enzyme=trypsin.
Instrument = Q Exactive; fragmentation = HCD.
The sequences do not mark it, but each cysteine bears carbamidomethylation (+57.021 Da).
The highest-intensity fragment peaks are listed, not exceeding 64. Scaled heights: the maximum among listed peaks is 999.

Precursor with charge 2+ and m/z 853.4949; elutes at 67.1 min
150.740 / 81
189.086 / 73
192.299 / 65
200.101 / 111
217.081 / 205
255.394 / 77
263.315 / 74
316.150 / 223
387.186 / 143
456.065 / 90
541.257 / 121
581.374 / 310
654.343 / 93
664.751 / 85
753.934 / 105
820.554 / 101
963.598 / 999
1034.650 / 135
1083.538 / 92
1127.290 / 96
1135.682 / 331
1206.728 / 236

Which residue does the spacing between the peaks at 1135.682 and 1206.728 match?
Here the gap is 71.046, a match for alanine (A) with its residue mass of 71.037.

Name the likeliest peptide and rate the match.
SEVALATAPLTAPPVIR
Chance of being right: 0.99

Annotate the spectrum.
a2+ (189.086); b2+ (217.081); b3+ (316.150); b4+ (387.186); y5+ (581.374); b7-H2O+ (654.343); y9+ (963.598); y11+ (1135.682); y12+ (1206.728)

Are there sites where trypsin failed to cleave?
No missed cleavages.

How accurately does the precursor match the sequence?
From the calculated m/z, 853.4960, an error of -1.3 ppm follows.